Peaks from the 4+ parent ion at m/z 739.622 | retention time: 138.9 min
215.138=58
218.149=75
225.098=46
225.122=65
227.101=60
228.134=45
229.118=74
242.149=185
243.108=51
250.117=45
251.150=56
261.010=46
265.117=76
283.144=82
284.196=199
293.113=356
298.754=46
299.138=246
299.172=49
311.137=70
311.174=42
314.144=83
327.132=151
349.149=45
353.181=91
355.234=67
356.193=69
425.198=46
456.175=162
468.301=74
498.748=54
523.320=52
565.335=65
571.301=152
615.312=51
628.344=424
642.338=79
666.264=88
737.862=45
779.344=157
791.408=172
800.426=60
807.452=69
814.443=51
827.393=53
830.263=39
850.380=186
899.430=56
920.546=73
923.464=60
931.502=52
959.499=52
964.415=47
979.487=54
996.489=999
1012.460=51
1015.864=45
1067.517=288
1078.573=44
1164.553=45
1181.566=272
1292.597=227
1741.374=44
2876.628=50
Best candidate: LGLALNYSVFYYEIQNAPEQACHLAK [fairly high]
Modifications: none; Molecular formula: C136H203N33O39S; Calculated monoisotopic mass: 2954.4637 Da; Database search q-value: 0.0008
Peak assignments: 218.149 is y2+; 571.301 is y5+; 642.338 is y6+; 899.430 is y8+; 996.489 is y9+; 498.748 is y9++; 1067.517 is y10+; 1181.566 is y11+; 284.196 is b3+; 355.234 is b4+; 1078.573 is b10+; 1164.553 is y11-NH3+; 1292.597 is y12-NH3+; 565.335 is b6-NH3+; 814.443 is b8-H2O+; 242.149 is internal GLA; 299.172 is internal ALN; 314.144 is internal QNA; 356.193 is internal IQN; 425.198 is internal ACHL; 456.175 is internal YYE; 666.264 is internal PEQACH

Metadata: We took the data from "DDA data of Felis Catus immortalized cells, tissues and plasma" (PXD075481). Derived from Felis catus. Conditions of this sample: material: brain tissue; health: healthy. Digestion: trypsin. The peptide ions were fragmented by HCD; the mass spectrometer was Q Exactive HF.